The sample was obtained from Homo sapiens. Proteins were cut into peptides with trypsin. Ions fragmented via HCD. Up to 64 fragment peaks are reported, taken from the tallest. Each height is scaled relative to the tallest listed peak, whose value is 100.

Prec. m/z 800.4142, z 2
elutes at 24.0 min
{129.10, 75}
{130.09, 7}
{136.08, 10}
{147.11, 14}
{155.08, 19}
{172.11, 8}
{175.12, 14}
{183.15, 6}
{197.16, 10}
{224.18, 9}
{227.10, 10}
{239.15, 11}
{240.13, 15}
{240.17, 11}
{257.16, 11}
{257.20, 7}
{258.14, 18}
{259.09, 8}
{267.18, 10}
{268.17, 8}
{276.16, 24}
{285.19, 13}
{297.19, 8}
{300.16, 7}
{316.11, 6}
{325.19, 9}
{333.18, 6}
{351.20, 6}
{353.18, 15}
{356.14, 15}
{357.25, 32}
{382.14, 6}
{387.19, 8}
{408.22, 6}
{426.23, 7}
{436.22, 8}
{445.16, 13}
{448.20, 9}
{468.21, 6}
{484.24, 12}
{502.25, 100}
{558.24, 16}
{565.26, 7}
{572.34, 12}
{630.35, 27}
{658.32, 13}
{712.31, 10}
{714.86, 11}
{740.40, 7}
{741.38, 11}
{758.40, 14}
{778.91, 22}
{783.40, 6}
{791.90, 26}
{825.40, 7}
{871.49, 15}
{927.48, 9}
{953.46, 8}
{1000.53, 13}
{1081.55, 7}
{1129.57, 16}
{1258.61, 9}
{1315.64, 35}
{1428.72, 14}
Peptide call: [Carbamyl]-KIGEEEIQKPEEK
Probability: 0.99
Alternative assignments: -
Chemical formula: C68H114N18O26 | Theoretical neutral mass: 1598.8152 Da | Explained intensity: 69% | Cleavages seen: 11 of 12 | Source protein: Splicing factor 3A subunit 1 (SF3A1, Q15459) | Location: 487-499 | Protein's organism: Homo sapiens | Measured neutral mass: 1598.814 Da
Assigned peaks: y1-18 129.10, y1-17 130.09, y1 147.11, b1 172.11, int(PE) 227.10, int(QK) 257.16, a2 257.20, y2-18 258.14, int(EE) 259.09, b2-18 267.18, b2-17 268.17, y2 276.16, b2 285.19, int(IGE) 300.16, int(GEE) 316.11, b3-17 325.19, int(PEE) 356.14, y3-18 387.19, int(GEEE) 445.16, y4-18 484.24, y4 502.25, y5 630.35, y11^2+ 658.32, b6-17 712.31, y12^2+ 714.86, y6-18 740.40, y6-17 741.38, y6 758.40, precursor-17^2+ 791.90, b7-17 825.40, y7 871.49, b8-17 953.46, y8 1000.53, b9-17 1081.55, y9 1129.57, y10 1258.61, y11 1315.64, y12 1428.72